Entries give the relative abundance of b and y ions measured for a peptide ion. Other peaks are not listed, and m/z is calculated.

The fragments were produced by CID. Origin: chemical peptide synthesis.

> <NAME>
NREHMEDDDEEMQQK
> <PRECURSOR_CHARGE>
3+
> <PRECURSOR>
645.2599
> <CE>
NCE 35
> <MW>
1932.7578
No.	m/e	relative abundance	assignment
1	269.130	14	b4++
2	271.151	4	b2
3	275.171	8	y2
4	332.160	1	y5++
5	334.650	19	b5++
6	399.172	53	b6++
7	400.194	10	b3
8	403.230	6	y3
9	454.195	1	y7++
10	456.685	52	b7++
11	514.199	68	b8++
12	534.270	34	y4
13	537.253	92	b4
14	569.222	2	y9++
15	571.712	54	b9++
16	633.743	47	y10++
17	636.233	100	b10++
18	663.313	31	y5
19	668.293	17	b5
20	699.263	18	y11++
21	700.755	73	b11++
22	766.275	32	b12++
23	767.793	9	y12++
24	792.356	35	y6
25	797.336	9	b6
26	894.333	33	b14++
27	907.383	35	y7
28	910.365	3	y14++
29	912.363	4	b7
30	1022.410	25	y8
31	1027.390	5	b8
32	1137.436	29	y9
33	1142.417	6	b9
34	1266.479	13	y10
35	1271.459	2	b10
36	1397.520	2	y11
37	1400.502	1	b11
38	1531.542	1	b12
39	1534.578	1	y12

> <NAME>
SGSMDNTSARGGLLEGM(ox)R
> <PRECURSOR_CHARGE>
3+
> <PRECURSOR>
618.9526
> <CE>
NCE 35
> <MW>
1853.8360
No.	m/e	relative abundance	assignment
1	175.119	1	y1
2	190.092	1	y3++
3	232.093	8	b3
4	311.155	4	y5++
5	322.154	1	y2
6	363.133	3	b4
7	367.697	1	y6++
8	379.176	13	y3
9	396.208	1	y7++
10	478.160	8	b5
11	502.769	10	y9++
12	504.214	4	b10++
13	508.218	23	y4
14	538.287	13	y10++
15	561.236	6	b12++
16	581.803	32	y11++
17	592.203	14	b6
18	621.302	1	y5
19	632.327	19	y12++
20	674.320	13	b14++
21	689.349	44	y13++
22	693.251	3	b7
23	734.387	4	y6
24	738.841	16	b15++
25	746.862	100	y14++
26	767.352	1	b16++
27	780.283	3	b8
28	791.408	3	y7
29	812.383	65	y15++
30	840.869	1	b17++
31	848.429	6	y8
32	851.320	1	b9
33	855.898	34	y16++
34	1004.531	1	y9
35	1007.421	1	b10
36	1064.443	1	b11
37	1075.568	1	y10
38	1121.464	1	b12
39	1234.548	1	b13
40	1377.690	1	y13

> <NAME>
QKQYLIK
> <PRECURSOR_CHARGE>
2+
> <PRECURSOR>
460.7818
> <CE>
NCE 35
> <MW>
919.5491
No.	m/e	relative abundance	assignment
1	147.113	13	y1
2	257.161	4	b2
3	260.197	57	y2
4	331.187	8	b5++
5	373.281	23	y3
6	385.219	9	b3
7	536.344	4	y4
8	548.283	39	b4
9	661.367	100	b5
10	664.403	1	y5
11	774.451	17	b6
12	792.498	8	y6

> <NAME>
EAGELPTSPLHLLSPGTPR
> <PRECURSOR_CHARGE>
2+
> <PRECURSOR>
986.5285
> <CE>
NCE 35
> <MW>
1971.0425
No.	m/e	relative abundance	assignment
1	373.219	1	y3
2	387.151	2	b4
3	430.241	2	y4
4	489.280	1	y9++
5	500.235	2	b5
6	527.294	25	y5
7	594.348	2	y11++
8	597.288	4	b6
9	614.326	21	y6
10	623.327	1	b12++
11	637.864	1	y12++
12	688.388	2	y13++
13	698.336	2	b7
14	723.385	1	b14++
15	727.410	19	y7
16	736.915	39	y14++
17	785.368	4	b8
18	793.457	15	y15++
19	800.422	2	b16++
20	840.494	17	y8
21	857.978	4	y16++
22	882.420	2	b9
23	886.489	8	y17++
24	899.473	2	b18++
25	922.007	10	y18++
26	977.553	100	y9
27	995.504	1	b10
28	1090.637	2	y10
29	1132.563	6	b11
30	1187.690	32	y11
31	1245.647	7	b12
32	1274.722	8	y12
33	1358.731	13	b13
34	1375.769	3	y13
35	1445.763	13	b14
36	1472.822	42	y14
37	1542.816	1	b15
38	1585.906	2	y15
39	1599.838	1	b16
40	1700.885	2	b17
41	1714.949	1	y16
42	1771.970	1	y17
43	1797.938	2	b18
44	1843.007	1	y18

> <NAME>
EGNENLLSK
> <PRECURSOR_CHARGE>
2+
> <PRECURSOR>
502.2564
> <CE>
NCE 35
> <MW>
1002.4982
No.	m/e	relative abundance	assignment
1	147.113	4	y1
2	187.071	1	b2
3	234.145	100	y2
4	301.114	2	b3
5	347.229	63	y3
6	409.224	9	y7++
7	430.157	2	b4
8	437.735	2	y8++
9	460.313	33	y4
10	544.200	1	b5
11	574.356	38	y5
12	657.284	2	b6
13	703.398	9	y6
14	770.368	6	b7
15	817.441	4	y7
16	857.400	2	b8
17	874.463	1	y8

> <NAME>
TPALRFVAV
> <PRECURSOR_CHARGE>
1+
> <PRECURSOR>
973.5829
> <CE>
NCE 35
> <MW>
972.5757
No.	m/e	relative abundance	assignment
1	288.192	1	y3
2	383.229	8	b4
3	435.260	2	y4
4	539.330	56	b5
5	591.361	13	y5
6	686.398	18	b6
7	704.445	21	y6
8	775.482	35	y7
9	785.467	33	b7
10	856.504	100	b8
11	872.535	24	y8

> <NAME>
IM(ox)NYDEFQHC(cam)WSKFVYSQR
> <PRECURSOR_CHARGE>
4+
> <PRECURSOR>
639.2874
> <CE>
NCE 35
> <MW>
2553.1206
No.	m/e	relative abundance	assignment
1	261.127	5	b2
2	277.140	1	y4++
3	303.178	1	y2
4	309.840	1	y7+++
5	375.170	2	b3
6	390.210	4	y3
7	400.208	2	y6++
8	454.220	1	y10+++
9	464.256	1	y7++
10	499.907	4	y11+++
11	507.772	1	y8++
12	538.233	2	b4
13	542.593	1	y12+++
14	553.273	17	y4
15	597.748	3	b9++
16	634.936	1	b14+++
17	652.341	8	y5
18	653.260	5	b5
19	667.959	3	b15+++
20	672.972	7	y15+++
21	680.827	4	y10++
22	722.313	2	b16+++
23	727.327	12	y16+++
24	749.356	11	y11++
25	751.324	2	b17+++
26	765.341	100	y17+++
27	770.803	3	b11++
28	782.303	3	b6
29	794.010	1	b18+++
30	799.410	7	y6
31	813.386	5	y12++
32	878.366	4	b13++
33	886.920	3	y13++
34	927.505	1	y7
35	929.371	1	b7
36	951.441	3	y14++
37	951.901	3	b14++
38	1001.435	1	b15++
39	1014.537	1	y8
40	1057.430	1	b8
41	1082.966	1	b16++
42	1090.486	1	y16++
43	1147.508	1	y17++
44	1194.488	1	b9
45	1200.616	1	y9
46	1360.647	1	y10
47	1497.706	1	y11
48	1540.598	1	b11
49	1627.630	1	b12

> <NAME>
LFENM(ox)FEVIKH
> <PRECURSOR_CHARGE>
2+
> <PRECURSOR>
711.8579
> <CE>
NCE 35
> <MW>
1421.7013
No.	m/e	relative abundance	assignment
1	261.160	25	b2
2	284.172	40	y2
3	313.187	1	y5++
4	386.721	1	y6++
5	390.202	10	b3
6	397.256	30	y3
7	460.239	9	y7++
8	496.324	42	y4
9	504.245	7	b4
10	517.260	45	y8++
11	581.782	82	y9++
12	625.367	28	y5
13	634.323	10	b10++
14	651.281	17	b5
15	655.316	100	y10++
16	772.435	50	y6
17	798.349	9	b6
18	919.471	25	y7
19	927.392	24	b7
20	1026.460	52	b8
21	1033.514	76	y8
22	1139.544	95	b9
23	1162.556	67	y9
24	1267.639	30	b10
25	1309.625	2	y10

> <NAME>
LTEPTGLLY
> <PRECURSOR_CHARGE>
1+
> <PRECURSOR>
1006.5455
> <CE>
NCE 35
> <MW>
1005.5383
No.	m/e	relative abundance	assignment
1	465.271	7	y4
2	663.371	100	y6
3	712.388	73	b7
4	792.414	23	y7
5	825.472	98	b8
6	893.461	1	y8

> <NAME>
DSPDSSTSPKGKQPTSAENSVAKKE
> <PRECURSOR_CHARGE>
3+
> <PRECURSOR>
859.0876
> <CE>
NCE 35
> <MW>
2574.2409
No.	m/e	relative abundance	assignment
1	276.155	22	y2
2	300.119	11	b3
3	388.219	2	y7++
4	404.250	13	y3
5	415.146	4	b4
6	475.287	13	y4
7	488.259	1	y9++
8	501.722	1	b10++
9	502.178	7	b5
10	530.233	2	b11++
11	531.775	6	y10++
12	574.356	5	y5
13	582.299	2	y11++
14	589.210	5	b6
15	594.281	3	b12++
16	630.825	77	y12++
17	658.310	34	b13++
18	661.388	11	y6
19	690.258	7	b7
20	757.360	12	b15++
21	775.431	30	y7
22	777.290	30	b8
23	787.413	32	y15++
24	836.395	11	b17++
25	851.460	7	y16++
26	874.342	4	b9
27	899.987	92	y17++
28	900.916	41	b18++
29	904.473	15	y8
30	943.503	66	y18++
31	957.937	4	b19++
32	975.511	18	y9
33	994.026	53	y19++
34	1001.453	10	b20++
35	1002.437	8	b10
36	1037.542	63	y20++
37	1050.988	28	b21++
38	1059.459	8	b11
39	1062.543	29	y10
40	1081.058	65	y21++
41	1086.506	33	b22++
42	1138.572	41	y22++
43	1150.554	100	b23++
44	1163.590	8	y11
45	1187.098	80	y23++
46	1187.554	80	b12
47	1214.601	7	b24++
48	1230.614	1	y24++
49	1260.643	61	y12
50	1315.612	17	b13
51	1388.702	3	y13
52	1412.665	1	b14
53	1513.713	2	b15
54	1516.797	1	y14
55	1573.818	2	y15
56	1600.745	1	b16
57	1671.782	1	b17
58	1701.913	1	y16
59	1800.825	1	b18
60	1914.868	1	b19

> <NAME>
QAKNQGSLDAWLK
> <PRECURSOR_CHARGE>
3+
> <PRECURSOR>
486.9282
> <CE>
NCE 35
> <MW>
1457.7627
No.	m/e	relative abundance	assignment
1	147.113	5	y1
2	200.103	3	b2
3	221.624	1	b4++
4	223.642	1	y3++
5	259.160	1	y4++
6	260.197	7	y2
7	285.653	1	b5++
8	314.164	5	b6++
9	316.674	5	y5++
10	328.198	1	b3
11	357.680	16	b7++
12	373.216	43	y6++
13	414.222	14	b8++
14	416.732	7	y7++
15	442.241	8	b4
16	445.243	5	y8++
17	446.276	15	y3
18	471.736	13	b9++
19	507.254	4	b10++
20	509.272	2	y9++
21	517.313	34	y4
22	566.293	3	y10++
23	570.299	2	b5
24	600.294	5	b11++
25	627.321	2	b6
26	630.341	25	y11++
27	632.340	100	y5
28	656.836	11	b12++
29	665.859	8	y12++
30	714.353	7	b7
31	745.424	61	y6
32	827.437	1	b8
33	832.456	27	y7
34	889.478	10	y8
35	942.464	1	b9
36	1013.501	1	b10
37	1017.536	1	y9

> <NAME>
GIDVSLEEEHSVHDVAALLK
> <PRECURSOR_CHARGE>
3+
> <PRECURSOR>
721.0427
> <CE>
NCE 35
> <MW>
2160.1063
No.	m/e	relative abundance	assignment
1	258.181	1	y5++
2	260.197	1	y2
3	286.140	8	b3
4	365.229	1	y7++
5	373.281	1	y3
6	385.208	3	b4
7	433.758	5	y8++
8	444.318	6	y4
9	472.240	3	b5
10	483.293	1	y9++
11	515.355	2	y5
12	526.809	4	y10++
13	555.259	1	b10++
14	585.324	2	b6
15	595.338	6	y11++
16	598.775	1	b11++
17	614.424	4	y6
18	648.309	1	b12++
19	659.859	6	y12++
20	714.367	1	b7
21	724.381	1	y13++
22	729.451	3	y7
23	774.352	4	b14++
24	788.902	21	y14++
25	823.886	2	b15++
26	843.409	1	b8
27	845.444	30	y15++
28	866.509	18	y8
29	888.960	100	y16++
30	894.924	8	b17++
31	938.494	24	y17++
32	951.466	9	b18++
33	965.578	1	y9
34	972.452	1	b9
35	996.008	74	y18++
36	1008.008	6	b19++
37	1052.550	2	y19++
38	1052.610	2	y10
39	1109.511	2	b10
40	1189.669	1	y11
41	1196.543	1	b11
42	1295.611	1	b12
43	1318.711	1	y12
44	1432.670	1	b13
45	1447.754	1	y13
46	1547.697	1	b14
47	1646.766	1	b15

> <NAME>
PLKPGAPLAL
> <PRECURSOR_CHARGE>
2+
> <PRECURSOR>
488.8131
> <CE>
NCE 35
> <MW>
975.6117
No.	m/e	relative abundance	assignment
1	203.139	14	y2
2	211.144	21	b2
3	247.160	6	b5++
4	316.223	5	y3
5	331.205	8	b7++
6	339.239	20	b3
7	387.747	35	b8++
8	413.276	28	y4
9	423.266	100	b9++
10	436.292	12	b4
11	440.287	2	y9++
12	484.313	1	y5
13	493.313	1	b5
14	541.334	1	y6
15	564.350	31	b6
16	638.387	54	y7
17	661.403	2	b7
18	766.482	34	y8
19	774.487	18	b8
20	845.524	11	b9
21	879.566	8	y9

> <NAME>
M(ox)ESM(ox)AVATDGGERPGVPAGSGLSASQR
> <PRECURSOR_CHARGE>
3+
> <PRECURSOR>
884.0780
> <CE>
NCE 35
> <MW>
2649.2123
No.	m/e	relative abundance	assignment
1	274.643	1	y5++
2	277.085	4	b2
3	303.178	1	y2
4	331.185	1	y6++
5	364.117	3	b3
6	390.210	1	y3
7	403.212	1	y8++
8	461.247	2	y4
9	511.153	3	b4
10	515.767	15	y11++
11	548.279	5	y5
12	565.302	2	y12++
13	582.190	5	b5
14	593.812	1	y13++
15	642.339	11	y14++
16	661.363	1	y6
17	681.258	17	b6
18	684.282	4	b13++
19	718.384	4	y7
20	720.389	14	y15++
21	732.808	1	b14++
22	752.295	8	b7
23	761.319	4	b15++
24	784.911	5	y16++
25	805.416	3	y8
26	810.853	31	b16++
27	813.421	7	y17++
28	841.932	52	y18++
29	853.343	6	b8
30	859.380	1	b17++
31	894.898	1	b18++
32	899.446	30	y19++
33	923.409	2	b19++
34	933.475	2	y10
35	949.969	33	y20++
36	966.925	1	b20++
37	968.370	5	b9
38	985.488	100	y21++
39	995.436	1	b21++
40	1025.391	3	b10
41	1030.528	48	y11
42	1035.022	45	y22++
43	1051.978	3	b22++
44	1070.541	36	y23++
45	1082.413	1	b11
46	1095.494	1	b23++
47	1129.596	2	y12
48	1144.058	34	y24++
49	1174.528	1	b25++
50	1186.617	1	y13
51	1187.574	51	y25++
52	1211.455	3	b12
53	1238.558	1	b26++
54	1252.096	5	y26++
55	1283.670	8	y14
56	1367.557	6	b13
57	1439.771	1	y15
58	1521.631	1	b15
59	1620.699	3	b16
60	1682.857	1	y18